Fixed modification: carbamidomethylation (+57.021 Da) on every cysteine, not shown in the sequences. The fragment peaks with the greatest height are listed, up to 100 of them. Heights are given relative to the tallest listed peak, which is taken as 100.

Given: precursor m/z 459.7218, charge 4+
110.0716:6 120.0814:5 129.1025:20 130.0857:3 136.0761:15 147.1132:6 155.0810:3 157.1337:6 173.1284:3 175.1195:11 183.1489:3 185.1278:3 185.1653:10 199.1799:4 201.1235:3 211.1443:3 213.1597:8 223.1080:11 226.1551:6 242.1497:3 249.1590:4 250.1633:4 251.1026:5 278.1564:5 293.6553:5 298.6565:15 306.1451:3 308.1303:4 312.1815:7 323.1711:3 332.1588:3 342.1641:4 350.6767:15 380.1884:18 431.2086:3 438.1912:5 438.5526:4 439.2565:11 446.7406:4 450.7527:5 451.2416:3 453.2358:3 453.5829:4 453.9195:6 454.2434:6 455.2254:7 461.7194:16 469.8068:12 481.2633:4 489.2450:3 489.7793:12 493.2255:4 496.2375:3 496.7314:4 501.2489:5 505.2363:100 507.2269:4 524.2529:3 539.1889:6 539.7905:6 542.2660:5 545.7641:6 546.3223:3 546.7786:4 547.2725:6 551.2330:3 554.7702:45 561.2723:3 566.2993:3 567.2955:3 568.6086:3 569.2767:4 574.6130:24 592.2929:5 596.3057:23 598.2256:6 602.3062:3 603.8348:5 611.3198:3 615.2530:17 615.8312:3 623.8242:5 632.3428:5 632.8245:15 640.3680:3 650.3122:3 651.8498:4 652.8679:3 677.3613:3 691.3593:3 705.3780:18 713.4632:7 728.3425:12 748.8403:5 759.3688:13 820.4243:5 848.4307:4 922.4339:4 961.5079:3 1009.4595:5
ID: NPKDCLVSYYHFHR (confidence 0.99)
PTMs: only the fixed ones | Elemental formula: C83H118N24O22S | Theoretical neutral mass: 1834.8573 Da | Precursor error: +0.4 ppm | Explained intensity: 55% | Cleavages seen: 12 of 13 | Residues whose order the peaks leave open: H11-F12
Ions assigned: 110.0716 (imm(H)); 120.0814 (imm(F)); 136.0761 (imm(Y)); 175.1195 (y1); 185.1653 (int. LV-CO); 213.1597 (int. LV); 223.1080 (int. SY-CO); 226.1551 (int. PK); 251.1026 (int. SY); 298.6565 (y4 2+); 308.1303 (b5 2+); 312.1815 (y2); 323.1711 (b3-NH3); 380.1884 (y5 2+); 431.2086 (y13 4+); 455.2254 (b4); 461.7194 (y6 2+); 505.2363 (y7 2+); 542.2660 (y12 3+); 545.7641 (y8-H2O 2+); 554.7702 (y8 2+); 574.6130 (y13 3+); 596.3057 (y4); 598.2256 (b5-NH3); 602.3062 (y9-H2O 2+); 615.2530 (b5); 728.3425 (b6); 748.8403 (y11 2+); 759.3688 (y5); 922.4339 (y6); 1009.4595 (y7)

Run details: Sample details: run type: standard. Tandem mass spectra were obtained by HCD. These are synthetic peptides, not a digest.